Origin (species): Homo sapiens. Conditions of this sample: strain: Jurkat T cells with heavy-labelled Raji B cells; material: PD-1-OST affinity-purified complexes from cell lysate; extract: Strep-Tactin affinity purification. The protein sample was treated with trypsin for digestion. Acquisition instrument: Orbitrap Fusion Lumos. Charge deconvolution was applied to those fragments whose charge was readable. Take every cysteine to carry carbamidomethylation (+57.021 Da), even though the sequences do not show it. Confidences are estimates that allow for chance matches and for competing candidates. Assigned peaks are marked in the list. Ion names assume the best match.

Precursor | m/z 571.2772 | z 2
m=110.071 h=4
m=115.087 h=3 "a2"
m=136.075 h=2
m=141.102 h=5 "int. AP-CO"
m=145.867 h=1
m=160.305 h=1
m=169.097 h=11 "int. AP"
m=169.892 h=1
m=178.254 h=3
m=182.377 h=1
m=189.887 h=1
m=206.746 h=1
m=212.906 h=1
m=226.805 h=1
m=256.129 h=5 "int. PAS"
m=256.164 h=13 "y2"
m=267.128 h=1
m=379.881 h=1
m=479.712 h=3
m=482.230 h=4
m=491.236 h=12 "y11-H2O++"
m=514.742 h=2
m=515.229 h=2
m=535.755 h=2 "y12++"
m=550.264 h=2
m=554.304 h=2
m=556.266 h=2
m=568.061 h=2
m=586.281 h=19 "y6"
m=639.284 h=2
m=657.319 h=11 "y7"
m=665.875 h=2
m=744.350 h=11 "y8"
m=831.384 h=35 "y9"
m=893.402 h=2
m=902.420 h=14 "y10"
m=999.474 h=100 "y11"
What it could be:
#1 AAPASSAGASDAR[Label:13C(6)15N(4)], 0.99
Mods: a heavy SILAC label on R13
Molecular formula: C38[13C]6H74N12[15N]4O19
Calculated mass: 1140.5399 Da
Measured neutral mass: 1140.540 Da